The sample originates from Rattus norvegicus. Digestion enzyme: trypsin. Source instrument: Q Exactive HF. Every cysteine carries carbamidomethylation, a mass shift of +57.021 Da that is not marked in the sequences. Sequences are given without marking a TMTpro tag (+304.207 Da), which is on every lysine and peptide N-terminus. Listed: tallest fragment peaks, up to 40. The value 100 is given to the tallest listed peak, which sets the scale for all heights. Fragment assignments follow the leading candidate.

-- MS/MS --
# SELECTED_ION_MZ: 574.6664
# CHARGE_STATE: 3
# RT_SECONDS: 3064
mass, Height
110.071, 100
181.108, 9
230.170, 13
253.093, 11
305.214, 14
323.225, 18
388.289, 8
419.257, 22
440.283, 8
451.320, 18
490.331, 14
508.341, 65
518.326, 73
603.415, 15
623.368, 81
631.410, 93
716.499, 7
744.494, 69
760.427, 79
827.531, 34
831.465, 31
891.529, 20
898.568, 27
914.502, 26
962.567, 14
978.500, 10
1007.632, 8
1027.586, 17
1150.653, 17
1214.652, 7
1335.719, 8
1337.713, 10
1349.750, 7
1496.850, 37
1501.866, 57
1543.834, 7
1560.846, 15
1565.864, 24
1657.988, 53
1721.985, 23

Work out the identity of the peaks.
m/z 451.320: y1 +K
m/z 508.341: y2 +G
m/z 623.368: y3 +D
m/z 760.427: y4 +H
m/z 831.465: y5 +A
m/z 978.500: y6 +M(+15.99)
m/z 419.257: b1 +N
m/z 518.326: b2 +V
m/z 631.410: b3 +I
m/z 744.494: b4 +L
m/z 891.529: b5 +M(+15.99)
m/z 962.567: b6 +A
m/z 1214.652: b8 +HD
m/z 914.502: y6-CH4SO
m/z 1027.586: y7-CH4SO
m/z 827.531: b5-CH4SO
m/z 898.568: b6-CH4SO
m/z 1150.653: b8-CH4SO
m/z 490.331: a2
m/z 603.415: a3
m/z 716.499: a4
m/z 1721.985: precursor
m/z 253.093: internal HD
m/z 110.071: H immonium
m/z 305.214: cleaved tag

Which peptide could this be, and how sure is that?
#1 NVILM(+15.99)AHDGK (0.99)

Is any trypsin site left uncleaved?
Missed cleavages: none.

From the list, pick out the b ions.
b1, b2, b3, b4, b5, b6 and b8.

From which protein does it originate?
WD repeat-containing protein 7 (Wdr7, Q9ERH3), residues 1473 to 1482.

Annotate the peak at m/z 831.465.
Ion y5 is the peak at m/z 831.465: the last 5 residues (AHDGK), charge 1+.